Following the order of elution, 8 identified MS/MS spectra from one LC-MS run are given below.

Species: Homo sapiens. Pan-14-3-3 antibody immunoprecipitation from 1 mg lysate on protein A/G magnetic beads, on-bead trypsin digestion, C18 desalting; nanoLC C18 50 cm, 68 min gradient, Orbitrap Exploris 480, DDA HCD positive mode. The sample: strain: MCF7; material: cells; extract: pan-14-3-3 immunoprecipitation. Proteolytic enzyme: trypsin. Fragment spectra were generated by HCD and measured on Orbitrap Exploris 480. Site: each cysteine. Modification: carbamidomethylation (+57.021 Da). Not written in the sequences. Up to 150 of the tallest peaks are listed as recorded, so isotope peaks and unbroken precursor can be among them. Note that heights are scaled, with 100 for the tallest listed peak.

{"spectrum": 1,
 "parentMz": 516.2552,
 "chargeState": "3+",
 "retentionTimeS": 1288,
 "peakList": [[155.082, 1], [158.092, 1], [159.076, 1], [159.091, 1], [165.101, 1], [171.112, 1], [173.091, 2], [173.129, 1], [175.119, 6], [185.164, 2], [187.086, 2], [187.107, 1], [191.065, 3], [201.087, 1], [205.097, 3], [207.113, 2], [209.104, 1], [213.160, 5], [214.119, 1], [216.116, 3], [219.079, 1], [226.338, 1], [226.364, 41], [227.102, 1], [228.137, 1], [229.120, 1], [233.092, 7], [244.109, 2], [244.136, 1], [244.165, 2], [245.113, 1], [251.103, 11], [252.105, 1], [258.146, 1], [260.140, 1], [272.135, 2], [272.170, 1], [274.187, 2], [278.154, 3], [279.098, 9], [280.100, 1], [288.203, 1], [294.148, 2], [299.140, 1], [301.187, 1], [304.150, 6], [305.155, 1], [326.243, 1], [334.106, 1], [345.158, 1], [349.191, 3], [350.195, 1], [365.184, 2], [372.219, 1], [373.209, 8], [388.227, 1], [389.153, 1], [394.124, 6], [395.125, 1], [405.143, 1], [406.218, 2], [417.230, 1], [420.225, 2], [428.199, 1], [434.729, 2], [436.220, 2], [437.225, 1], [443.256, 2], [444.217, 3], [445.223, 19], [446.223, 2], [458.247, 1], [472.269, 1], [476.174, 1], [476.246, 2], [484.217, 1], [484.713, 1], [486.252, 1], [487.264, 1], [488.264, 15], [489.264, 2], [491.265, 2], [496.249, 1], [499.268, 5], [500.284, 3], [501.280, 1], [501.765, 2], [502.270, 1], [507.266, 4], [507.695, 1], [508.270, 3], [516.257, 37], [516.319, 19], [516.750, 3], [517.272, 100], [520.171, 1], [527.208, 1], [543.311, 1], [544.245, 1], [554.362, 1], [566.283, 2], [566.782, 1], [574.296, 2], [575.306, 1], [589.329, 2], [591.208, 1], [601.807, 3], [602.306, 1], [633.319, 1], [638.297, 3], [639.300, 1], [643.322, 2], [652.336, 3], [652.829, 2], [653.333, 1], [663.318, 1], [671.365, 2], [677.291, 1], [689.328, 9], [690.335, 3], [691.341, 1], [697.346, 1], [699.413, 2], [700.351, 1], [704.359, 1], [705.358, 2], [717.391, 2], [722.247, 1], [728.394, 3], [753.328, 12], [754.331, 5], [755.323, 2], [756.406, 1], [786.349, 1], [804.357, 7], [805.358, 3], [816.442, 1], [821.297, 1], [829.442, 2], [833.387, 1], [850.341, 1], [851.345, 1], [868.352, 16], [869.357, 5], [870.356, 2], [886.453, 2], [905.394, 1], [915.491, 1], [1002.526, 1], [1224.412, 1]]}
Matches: {"GWTAESSEAKPEVR": "very likely"}
Interpreted peaks:
* 158.092 = y1-NH3
* 159.091 = imm W
* 175.119 = y1
* 216.116 = a2
* 244.109 = b2
* 245.113 = b2 iso1
* 274.187 = y2
* 345.158 = b3
* 406.218 = y7-NH3++
* 458.247 = y8++
* 500.284 = y4
* 501.765 = y9++
* 502.270 = y9++ iso1
* 516.257 = parent+++
* 566.283 = y10++
* 566.782 = y10++ iso1
* 601.807 = y11++
* 602.306 = y11++ iso1
* 643.322 = y12-H2O++
* 652.336 = y12++
* 699.413 = y6
* 915.491 = y8
* 1002.526 = y9

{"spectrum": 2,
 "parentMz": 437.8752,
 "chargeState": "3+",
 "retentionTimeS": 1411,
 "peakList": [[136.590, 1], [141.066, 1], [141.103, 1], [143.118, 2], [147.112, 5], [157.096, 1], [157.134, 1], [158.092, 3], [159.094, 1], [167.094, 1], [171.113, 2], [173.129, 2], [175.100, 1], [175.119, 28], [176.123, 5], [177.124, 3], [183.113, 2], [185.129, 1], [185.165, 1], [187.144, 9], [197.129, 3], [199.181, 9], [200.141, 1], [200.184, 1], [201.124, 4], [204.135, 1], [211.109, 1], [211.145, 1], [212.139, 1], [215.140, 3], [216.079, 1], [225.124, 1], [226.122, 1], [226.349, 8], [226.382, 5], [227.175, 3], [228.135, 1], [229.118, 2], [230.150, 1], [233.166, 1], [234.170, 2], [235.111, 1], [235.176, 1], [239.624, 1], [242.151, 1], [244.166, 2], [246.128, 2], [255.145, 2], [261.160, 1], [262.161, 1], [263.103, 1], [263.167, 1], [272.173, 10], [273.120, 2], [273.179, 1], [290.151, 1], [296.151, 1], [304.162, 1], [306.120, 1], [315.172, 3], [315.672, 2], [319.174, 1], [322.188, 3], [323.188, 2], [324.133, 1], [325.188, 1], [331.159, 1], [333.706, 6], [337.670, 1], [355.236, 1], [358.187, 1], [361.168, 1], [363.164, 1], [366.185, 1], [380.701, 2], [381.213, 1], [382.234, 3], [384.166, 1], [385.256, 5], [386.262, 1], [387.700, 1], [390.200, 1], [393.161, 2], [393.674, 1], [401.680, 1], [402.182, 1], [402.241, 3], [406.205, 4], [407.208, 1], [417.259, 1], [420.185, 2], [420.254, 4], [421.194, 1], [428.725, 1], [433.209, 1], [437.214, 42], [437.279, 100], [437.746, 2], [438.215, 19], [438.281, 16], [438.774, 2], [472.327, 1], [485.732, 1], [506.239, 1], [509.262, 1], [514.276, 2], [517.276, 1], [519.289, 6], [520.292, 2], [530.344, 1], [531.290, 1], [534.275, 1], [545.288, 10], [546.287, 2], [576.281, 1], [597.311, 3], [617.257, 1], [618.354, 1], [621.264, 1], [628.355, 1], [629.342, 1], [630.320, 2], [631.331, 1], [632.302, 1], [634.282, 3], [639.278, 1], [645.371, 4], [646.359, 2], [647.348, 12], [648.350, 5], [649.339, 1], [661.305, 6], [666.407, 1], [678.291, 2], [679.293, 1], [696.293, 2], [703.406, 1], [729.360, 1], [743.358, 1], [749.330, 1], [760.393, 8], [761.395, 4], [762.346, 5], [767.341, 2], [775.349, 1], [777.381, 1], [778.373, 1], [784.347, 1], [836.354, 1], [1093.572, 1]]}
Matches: {"EGHSLDGACIPR": "very likely"}
Interpreted peaks:
* 136.590 = y2++
* 158.092 = y1-NH3
* 159.094 = y1-NH3 iso1
* 175.119 = y1
* 176.123 = y1 iso1
* 255.145 = y2-NH3
* 272.173 = y2
* 273.179 = y2 iso1
* 306.120 = b3-H2O
* 324.133 = b3
* 384.166 = b8++
* 385.256 = y3
* 386.262 = y3 iso1
* 402.182 = GACI internal
* 506.239 = b5-H2O
* 545.288 = y4
* 546.287 = y4 iso1
* 621.264 = b6-H2O
* 639.278 = b6
* 678.291 = b7-H2O
* 679.293 = b7-H2O iso1
* 696.293 = b7
* 749.330 = b8-H2O
* 767.341 = b8

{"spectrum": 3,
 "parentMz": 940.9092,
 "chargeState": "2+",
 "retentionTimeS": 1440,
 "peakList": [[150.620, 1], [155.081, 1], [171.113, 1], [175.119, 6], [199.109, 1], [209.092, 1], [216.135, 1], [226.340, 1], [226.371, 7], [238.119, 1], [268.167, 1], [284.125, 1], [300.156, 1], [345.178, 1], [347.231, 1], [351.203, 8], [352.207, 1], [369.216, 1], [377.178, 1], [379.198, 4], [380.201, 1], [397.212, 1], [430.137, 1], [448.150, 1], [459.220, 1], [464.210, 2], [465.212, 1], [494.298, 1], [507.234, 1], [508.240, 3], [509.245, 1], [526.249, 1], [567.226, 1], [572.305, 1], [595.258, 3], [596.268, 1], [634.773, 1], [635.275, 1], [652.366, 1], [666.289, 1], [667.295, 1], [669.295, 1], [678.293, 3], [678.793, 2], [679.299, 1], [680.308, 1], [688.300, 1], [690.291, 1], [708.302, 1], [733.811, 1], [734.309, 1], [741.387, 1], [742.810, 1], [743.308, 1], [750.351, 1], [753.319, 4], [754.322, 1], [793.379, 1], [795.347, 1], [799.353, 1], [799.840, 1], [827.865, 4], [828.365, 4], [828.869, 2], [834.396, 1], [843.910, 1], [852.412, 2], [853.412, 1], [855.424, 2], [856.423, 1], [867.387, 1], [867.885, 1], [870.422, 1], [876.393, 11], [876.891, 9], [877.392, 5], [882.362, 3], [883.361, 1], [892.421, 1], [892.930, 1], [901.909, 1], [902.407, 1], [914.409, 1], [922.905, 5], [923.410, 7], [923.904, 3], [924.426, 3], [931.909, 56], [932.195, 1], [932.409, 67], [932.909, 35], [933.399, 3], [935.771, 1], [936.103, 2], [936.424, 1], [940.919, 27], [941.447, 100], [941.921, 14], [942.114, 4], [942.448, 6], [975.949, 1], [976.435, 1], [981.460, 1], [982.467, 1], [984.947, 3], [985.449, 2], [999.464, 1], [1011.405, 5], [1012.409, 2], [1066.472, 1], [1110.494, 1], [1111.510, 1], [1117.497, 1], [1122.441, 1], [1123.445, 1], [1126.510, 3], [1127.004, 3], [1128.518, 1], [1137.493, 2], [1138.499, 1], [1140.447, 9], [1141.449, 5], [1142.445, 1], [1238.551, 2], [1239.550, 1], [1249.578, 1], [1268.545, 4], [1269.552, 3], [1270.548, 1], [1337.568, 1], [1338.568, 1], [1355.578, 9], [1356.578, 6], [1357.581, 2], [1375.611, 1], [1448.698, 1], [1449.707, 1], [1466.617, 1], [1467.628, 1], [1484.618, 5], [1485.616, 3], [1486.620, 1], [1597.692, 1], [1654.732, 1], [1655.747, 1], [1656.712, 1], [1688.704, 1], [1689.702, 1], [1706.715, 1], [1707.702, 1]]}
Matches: {"EPGLESKEEESAMSSDR": "near certain"}
Interpreted peaks:
* 155.081 = PG internal
* 171.113 = GL internal
* 175.119 = y1
* 199.109 = a2
* 209.092 = b2-H2O
* 216.135 = SK internal
* 268.167 = PGL internal
* 284.125 = b3
* 300.156 = GLE internal
* 345.178 = ESK internal
* 369.216 = a4
* 377.178 = y3
* 379.198 = b4-H2O
* 380.201 = b4-H2O iso1
* 397.212 = b4
* 464.210 = y4
* 465.212 = y4 iso1
* 508.240 = b5-H2O
* 509.245 = b5-H2O iso1
* 526.249 = b5
* 634.773 = y11++
* 635.275 = y11++ iso1
* 666.289 = y6
* 667.295 = y6 iso1
* 678.293 = y12++
* 678.793 = y12++ iso1
* 679.299 = y12++ iso2
* 733.811 = y13-H2O++
* 734.309 = y13-H2O++ iso1
* 742.810 = y13++
* 743.308 = y13++ iso1
* 753.319 = y7
* 754.322 = y7 iso1
* 799.353 = y14++
* 827.865 = y15++
* 828.365 = y15++ iso1
* 828.869 = y15++ iso2
* 852.412 = b8-H2O
* 853.412 = b8-H2O iso1
* 867.387 = y16-H2O++
* 867.885 = y16-H2O++ iso1
* 870.422 = b8
* 876.393 = y16++
* 876.891 = y16++ iso1
* 877.392 = y16++ iso2
* 882.362 = y8
* 883.361 = y8 iso1
* 931.909 = parent-H2O++
* 932.409 = parent-H2O++ iso1
* 932.909 = parent-H2O++ iso2
* 940.919 = parent++
* 981.460 = b9-H2O
* 982.467 = b9-H2O iso1
* 999.464 = b9
* 1011.405 = y9
* 1012.409 = y9 iso1
* 1110.494 = b10-H2O
* 1122.441 = y10-H2O
* 1123.445 = y10-H2O iso1
* 1128.518 = b10
* 1140.447 = y10
* 1141.449 = y10 iso1
* 1142.445 = y10 iso2
* 1268.545 = y11
* 1269.552 = y11 iso1
* 1270.548 = y11 iso2
* 1337.568 = y12-H2O
* 1338.568 = y12-H2O iso1
* 1355.578 = y12
* 1356.578 = y12 iso1
* 1357.581 = y12 iso2
* 1466.617 = y13-H2O
* 1467.628 = y13-H2O iso1
* 1484.618 = y13
* 1485.616 = y13 iso1
* 1486.620 = y13 iso2
* 1597.692 = y14
* 1654.732 = y15
* 1655.747 = y15 iso1
* 1688.704 = b16-H2O
* 1689.702 = b16-H2O iso1
* 1706.715 = b16

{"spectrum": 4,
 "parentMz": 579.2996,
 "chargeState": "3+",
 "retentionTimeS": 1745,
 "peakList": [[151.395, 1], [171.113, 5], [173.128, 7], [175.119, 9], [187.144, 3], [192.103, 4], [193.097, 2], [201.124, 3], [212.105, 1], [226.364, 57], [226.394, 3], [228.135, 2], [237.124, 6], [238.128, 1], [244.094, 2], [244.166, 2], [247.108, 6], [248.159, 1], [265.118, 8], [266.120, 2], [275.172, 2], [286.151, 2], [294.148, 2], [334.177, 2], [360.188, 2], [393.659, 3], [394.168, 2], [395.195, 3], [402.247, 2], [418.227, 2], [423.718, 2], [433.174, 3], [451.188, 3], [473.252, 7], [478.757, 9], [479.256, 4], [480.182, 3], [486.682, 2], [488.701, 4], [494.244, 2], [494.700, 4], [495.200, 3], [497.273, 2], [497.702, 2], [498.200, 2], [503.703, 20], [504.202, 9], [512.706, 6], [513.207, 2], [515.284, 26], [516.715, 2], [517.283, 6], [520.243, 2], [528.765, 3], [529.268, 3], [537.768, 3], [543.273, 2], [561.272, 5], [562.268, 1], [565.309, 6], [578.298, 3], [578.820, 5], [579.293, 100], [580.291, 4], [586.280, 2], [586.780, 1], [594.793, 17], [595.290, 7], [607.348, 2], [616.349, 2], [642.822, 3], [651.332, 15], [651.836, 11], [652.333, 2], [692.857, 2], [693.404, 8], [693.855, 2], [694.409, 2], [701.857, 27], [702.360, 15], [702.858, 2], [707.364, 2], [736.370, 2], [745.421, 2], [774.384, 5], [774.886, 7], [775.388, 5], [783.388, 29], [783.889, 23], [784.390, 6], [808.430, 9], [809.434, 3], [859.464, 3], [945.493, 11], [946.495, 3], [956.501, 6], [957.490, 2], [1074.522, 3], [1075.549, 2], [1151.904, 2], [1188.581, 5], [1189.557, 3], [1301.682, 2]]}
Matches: {"GIYTLNEHDKYNIR": "near certain"}
Interpreted peaks:
* 171.113 = b2
* 175.119 = y1
* 228.135 = LN internal
* 237.124 = YT-CO internal
* 238.128 = YT-CO internal iso1
* 244.094 = NE internal
* 247.108 = YT-H2O internal
* 265.118 = YT internal
* 266.120 = YT internal iso1
* 334.177 = b3
* 402.247 = y3
* 473.252 = y7++
* 528.765 = y8-H2O++
* 529.268 = y8-H2O++ iso1
* 537.768 = y8++
* 565.309 = y4
* 579.293 = parent+++
* 586.280 = b10++
* 586.780 = b10++ iso1
* 594.793 = y9++
* 595.290 = y9++ iso1
* 642.822 = y10-NH3++
* 651.332 = y10++
* 651.836 = y10++ iso1
* 652.333 = y10++ iso2
* 692.857 = y11-H2O++
* 693.404 = y5
* 694.409 = y5 iso1
* 701.857 = y11++
* 702.360 = y11++ iso1
* 702.858 = y11++ iso2
* 774.384 = y12-H2O++
* 774.886 = y12-NH3++
* 775.388 = y12-NH3++ iso1
* 783.388 = y12++
* 783.889 = y12++ iso1
* 784.390 = y12++ iso2
* 808.430 = y6
* 809.434 = y6 iso1
* 945.493 = y7
* 946.495 = y7 iso1
* 1074.522 = y8
* 1188.581 = y9
* 1301.682 = y10

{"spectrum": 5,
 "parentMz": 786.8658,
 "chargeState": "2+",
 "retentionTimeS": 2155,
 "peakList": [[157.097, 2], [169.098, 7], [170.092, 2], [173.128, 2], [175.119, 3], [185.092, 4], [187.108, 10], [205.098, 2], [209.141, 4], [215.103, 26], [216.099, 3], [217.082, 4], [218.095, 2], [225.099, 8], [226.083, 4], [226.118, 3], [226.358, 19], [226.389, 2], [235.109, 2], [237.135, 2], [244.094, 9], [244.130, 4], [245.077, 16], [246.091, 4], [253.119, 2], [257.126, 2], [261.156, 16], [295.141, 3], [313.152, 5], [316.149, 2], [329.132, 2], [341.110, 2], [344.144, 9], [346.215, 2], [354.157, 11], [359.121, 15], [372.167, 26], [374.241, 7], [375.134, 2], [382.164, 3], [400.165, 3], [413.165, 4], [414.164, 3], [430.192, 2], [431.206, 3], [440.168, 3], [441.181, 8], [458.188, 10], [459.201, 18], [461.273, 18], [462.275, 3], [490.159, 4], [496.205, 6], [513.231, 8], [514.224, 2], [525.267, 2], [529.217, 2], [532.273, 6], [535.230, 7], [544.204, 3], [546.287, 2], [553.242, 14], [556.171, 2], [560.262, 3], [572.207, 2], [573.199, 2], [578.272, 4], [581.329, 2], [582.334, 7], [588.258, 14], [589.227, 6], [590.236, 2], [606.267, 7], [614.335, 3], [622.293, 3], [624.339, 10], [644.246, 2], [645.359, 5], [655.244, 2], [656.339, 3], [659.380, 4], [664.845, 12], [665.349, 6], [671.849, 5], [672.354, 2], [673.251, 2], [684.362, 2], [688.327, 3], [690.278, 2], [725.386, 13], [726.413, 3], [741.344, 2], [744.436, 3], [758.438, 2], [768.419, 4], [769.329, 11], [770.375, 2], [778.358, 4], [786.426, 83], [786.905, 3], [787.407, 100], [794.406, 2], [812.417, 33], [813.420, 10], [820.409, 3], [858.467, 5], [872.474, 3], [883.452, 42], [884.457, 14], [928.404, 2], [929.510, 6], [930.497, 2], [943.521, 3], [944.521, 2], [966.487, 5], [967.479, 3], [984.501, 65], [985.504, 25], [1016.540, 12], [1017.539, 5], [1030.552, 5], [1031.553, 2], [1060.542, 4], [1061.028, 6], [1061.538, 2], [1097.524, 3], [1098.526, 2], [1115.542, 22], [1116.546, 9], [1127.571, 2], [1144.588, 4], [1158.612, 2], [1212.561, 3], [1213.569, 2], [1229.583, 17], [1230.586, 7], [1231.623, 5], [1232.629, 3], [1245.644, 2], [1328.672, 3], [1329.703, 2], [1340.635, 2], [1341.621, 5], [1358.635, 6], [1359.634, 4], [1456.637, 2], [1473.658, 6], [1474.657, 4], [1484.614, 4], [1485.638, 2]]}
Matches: {"VDENMTASTYSLNK": "near certain"}
Interpreted peaks:
* 187.108 = a2
* 215.103 = b2
* 216.099 = EN-CO internal
* 217.082 = DE-CO internal
* 218.095 = NM-CO internal
* 226.083 = EN-H2O internal
* 244.094 = EN internal
* 244.130 = y2-NH3
* 245.077 = DE internal
* 246.091 = NM internal
* 261.156 = y2
* 316.149 = a3
* 341.110 = DEN-H2O internal
* 344.144 = b3
* 359.121 = DEN internal
* 374.241 = y3
* 375.134 = ENM internal
* 430.192 = a4
* 458.188 = b4
* 461.273 = y4
* 462.275 = y4 iso1
* 490.159 = DENM internal
* 572.207 = b5-NH3
* 589.227 = b5
* 624.339 = y5
* 673.251 = b6-NH3
* 690.278 = b6
* 725.386 = y6
* 778.358 = parent-NH3++
* 794.406 = y7-H2O
* 812.417 = y7
* 813.420 = y7 iso1
* 883.452 = y8
* 884.457 = y8 iso1
* 966.487 = y9-H2O
* 984.501 = y9
* 985.504 = y9 iso1
* 1097.524 = y10-H2O
* 1098.526 = y10-H2O iso1
* 1115.542 = y10
* 1116.546 = y10 iso1
* 1212.561 = y11-NH3
* 1213.569 = y11-NH3 iso1
* 1229.583 = y11
* 1230.586 = y11 iso1
* 1358.635 = y12
* 1359.634 = y12 iso1
* 1456.637 = y13-NH3
* 1473.658 = y13
* 1474.657 = y13 iso1

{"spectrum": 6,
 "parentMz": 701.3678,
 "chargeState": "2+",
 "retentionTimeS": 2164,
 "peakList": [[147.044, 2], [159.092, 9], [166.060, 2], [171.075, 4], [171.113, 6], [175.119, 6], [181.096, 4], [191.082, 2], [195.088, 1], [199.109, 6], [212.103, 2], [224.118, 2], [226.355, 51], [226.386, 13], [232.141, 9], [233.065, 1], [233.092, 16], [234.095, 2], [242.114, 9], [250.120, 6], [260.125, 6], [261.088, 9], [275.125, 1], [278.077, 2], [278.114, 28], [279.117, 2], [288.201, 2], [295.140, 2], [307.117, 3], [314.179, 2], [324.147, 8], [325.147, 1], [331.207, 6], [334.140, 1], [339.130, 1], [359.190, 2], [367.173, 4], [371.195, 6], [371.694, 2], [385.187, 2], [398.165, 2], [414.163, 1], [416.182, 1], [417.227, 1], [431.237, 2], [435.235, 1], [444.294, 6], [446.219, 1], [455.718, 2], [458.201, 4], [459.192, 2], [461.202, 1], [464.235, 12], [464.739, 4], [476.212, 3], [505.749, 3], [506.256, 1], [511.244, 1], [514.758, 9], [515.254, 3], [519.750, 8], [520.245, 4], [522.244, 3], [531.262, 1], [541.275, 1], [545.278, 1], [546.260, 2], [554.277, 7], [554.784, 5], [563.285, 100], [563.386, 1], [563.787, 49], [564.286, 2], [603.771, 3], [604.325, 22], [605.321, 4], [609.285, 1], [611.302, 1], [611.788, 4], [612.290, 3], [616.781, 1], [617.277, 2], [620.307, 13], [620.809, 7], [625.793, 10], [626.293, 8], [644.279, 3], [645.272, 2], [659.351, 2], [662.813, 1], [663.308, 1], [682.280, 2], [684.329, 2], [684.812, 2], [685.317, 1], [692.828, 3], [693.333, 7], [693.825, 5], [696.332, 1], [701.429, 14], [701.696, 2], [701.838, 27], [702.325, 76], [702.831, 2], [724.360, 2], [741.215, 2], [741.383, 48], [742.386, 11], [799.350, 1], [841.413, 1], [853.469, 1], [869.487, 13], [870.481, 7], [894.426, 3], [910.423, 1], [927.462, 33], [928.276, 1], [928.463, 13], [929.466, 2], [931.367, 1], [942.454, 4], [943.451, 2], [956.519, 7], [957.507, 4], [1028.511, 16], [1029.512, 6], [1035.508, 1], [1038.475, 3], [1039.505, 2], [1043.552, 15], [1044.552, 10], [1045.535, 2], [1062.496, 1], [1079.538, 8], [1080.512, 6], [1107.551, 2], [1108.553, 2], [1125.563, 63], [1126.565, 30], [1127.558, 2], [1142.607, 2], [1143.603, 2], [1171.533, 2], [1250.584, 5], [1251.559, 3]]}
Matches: {"TSAVSSPLLDQQR": "very likely"}
Interpreted peaks:
* 171.075 = b2-H2O
* 175.119 = y1
* 242.114 = b3-H2O
* 260.125 = b3
* 359.190 = b4
* 431.237 = y3
* 546.260 = y4
* 659.351 = y5
* 869.487 = y7
* 956.519 = y8
* 1043.552 = y9
* 1044.552 = y9 iso1
* 1142.607 = y10
* 1143.603 = y10 iso1
Probable second peptide in the scan: YNPTWHCIVGR [z=2] - y2 232.141, b2 278.114, y3 331.207, y4 444.294, b4 476.212, y5 604.325, y6 741.383, b6 799.350, y7 927.462, y8 1028.511, y9 1125.563, b9 1171.533

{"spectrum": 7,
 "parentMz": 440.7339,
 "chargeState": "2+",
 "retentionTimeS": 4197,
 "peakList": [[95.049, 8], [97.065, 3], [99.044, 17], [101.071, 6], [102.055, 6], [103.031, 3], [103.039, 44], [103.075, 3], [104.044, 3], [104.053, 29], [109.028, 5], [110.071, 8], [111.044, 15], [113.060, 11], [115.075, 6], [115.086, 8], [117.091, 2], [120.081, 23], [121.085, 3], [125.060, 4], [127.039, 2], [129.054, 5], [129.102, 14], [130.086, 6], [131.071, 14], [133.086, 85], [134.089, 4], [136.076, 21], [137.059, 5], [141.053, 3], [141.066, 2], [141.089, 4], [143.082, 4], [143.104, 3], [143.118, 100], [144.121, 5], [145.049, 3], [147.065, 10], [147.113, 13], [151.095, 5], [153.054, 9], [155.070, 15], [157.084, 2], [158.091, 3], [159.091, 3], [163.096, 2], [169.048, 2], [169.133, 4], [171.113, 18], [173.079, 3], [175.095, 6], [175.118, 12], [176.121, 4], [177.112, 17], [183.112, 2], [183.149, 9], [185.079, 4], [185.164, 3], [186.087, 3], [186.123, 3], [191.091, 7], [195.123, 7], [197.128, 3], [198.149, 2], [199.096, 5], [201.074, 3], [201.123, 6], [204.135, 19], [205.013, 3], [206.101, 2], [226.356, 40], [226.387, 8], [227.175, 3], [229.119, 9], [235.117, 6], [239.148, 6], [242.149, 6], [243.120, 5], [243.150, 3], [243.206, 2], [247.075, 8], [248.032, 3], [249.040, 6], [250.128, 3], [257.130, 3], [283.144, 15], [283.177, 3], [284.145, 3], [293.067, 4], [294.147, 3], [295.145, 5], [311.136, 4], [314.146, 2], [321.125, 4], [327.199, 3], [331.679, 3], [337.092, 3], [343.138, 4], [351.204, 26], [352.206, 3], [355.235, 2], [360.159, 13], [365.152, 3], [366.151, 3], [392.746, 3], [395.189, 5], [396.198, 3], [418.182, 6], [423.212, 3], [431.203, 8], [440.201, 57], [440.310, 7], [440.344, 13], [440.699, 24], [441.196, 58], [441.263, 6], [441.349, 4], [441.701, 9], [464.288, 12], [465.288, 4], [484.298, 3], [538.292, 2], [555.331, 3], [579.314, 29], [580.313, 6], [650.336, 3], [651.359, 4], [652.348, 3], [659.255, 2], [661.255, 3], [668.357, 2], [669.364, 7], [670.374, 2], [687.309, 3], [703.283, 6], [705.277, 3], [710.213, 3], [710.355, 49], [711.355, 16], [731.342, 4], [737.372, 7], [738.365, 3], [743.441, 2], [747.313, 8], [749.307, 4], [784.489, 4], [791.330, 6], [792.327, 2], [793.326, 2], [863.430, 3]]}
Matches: {"GLMDIFGK": "near certain"}
Interpreted peaks:
* 104.053 = imm M
* 120.081 = imm F
* 121.085 = imm F iso1
* 129.102 = y1-H2O
* 130.086 = y1-NH3
* 143.118 = a2
* 144.121 = a2 iso1
* 147.113 = y1
* 171.113 = b2
* 186.123 = y2-H2O
* 204.135 = y2
* 351.204 = y3
* 352.206 = y3 iso1
* 360.159 = LMD internal
* 464.288 = y4
* 465.288 = y4 iso1
* 579.314 = y5
* 580.313 = y5 iso1
* 710.355 = y6
* 711.355 = y6 iso1

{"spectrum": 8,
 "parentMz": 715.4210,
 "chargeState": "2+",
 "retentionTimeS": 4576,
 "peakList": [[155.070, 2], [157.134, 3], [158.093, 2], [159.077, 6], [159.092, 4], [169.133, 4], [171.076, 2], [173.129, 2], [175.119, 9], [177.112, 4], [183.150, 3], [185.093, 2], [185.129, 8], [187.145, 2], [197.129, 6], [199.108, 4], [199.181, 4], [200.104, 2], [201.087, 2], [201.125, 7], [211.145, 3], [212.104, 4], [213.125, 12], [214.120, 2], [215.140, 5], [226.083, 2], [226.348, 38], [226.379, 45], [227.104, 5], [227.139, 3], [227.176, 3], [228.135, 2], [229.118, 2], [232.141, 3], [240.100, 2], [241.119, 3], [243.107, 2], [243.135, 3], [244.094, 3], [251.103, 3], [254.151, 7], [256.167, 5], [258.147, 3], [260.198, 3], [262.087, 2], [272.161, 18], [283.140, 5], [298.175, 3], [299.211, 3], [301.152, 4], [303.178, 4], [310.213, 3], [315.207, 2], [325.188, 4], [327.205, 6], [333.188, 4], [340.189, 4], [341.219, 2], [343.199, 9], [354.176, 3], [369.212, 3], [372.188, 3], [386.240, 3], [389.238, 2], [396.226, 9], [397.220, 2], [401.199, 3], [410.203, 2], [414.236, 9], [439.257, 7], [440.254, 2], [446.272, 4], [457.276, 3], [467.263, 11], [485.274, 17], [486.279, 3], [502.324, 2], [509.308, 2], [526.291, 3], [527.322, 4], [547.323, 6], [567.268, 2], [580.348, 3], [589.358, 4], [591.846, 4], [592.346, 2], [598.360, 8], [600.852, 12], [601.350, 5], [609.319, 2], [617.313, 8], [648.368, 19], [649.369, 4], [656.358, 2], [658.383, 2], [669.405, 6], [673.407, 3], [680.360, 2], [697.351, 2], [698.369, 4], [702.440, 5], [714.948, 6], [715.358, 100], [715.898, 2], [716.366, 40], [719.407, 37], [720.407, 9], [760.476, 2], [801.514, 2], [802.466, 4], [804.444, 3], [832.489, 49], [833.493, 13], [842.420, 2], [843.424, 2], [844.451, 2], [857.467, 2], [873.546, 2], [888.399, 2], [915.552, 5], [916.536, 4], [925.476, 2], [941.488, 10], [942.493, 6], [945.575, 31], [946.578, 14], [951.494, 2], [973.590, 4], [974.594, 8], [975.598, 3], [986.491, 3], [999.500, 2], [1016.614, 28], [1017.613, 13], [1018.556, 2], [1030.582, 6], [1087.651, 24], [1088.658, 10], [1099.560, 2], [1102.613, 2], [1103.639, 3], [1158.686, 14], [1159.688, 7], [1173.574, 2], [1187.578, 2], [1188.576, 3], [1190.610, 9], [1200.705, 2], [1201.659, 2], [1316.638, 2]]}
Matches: {"SALAAAILATTLTGR": "near certain"}
Interpreted peaks:
* 157.134 = AL-CO internal
* 158.093 = y1-NH3
* 159.077 = b2
* 175.119 = y1
* 185.129 = AL internal
* 187.145 = TL-CO internal
* 197.129 = TL-H2O internal
* 199.181 = IL-CO internal
* 214.120 = AAA internal
* 215.140 = TL internal
* 227.176 = IL internal
* 232.141 = y2
* 254.151 = b3-H2O
* 256.167 = ALA internal
* 272.161 = b3
* 325.188 = b4-H2O
* 327.205 = ALAA internal
* 333.188 = y3
* 343.199 = b4
* 386.240 = a5
* 396.226 = b5-H2O
* 414.236 = b5
* 446.272 = y4
* 457.276 = a6
* 467.263 = b6-H2O
* 485.274 = b6
* 486.279 = b6 iso1
* 547.323 = y5
* 580.348 = b7-H2O
* 598.360 = b7
* 648.368 = y6
* 649.369 = y6 iso1
* 719.407 = y7
* 720.407 = y7 iso1
* 832.489 = y8
* 833.493 = y8 iso1
* 945.575 = y9
* 946.578 = y9 iso1
* 1016.614 = y10
* 1017.613 = y10 iso1
* 1087.651 = y11
* 1088.658 = y11 iso1
* 1158.686 = y12
* 1159.688 = y12 iso1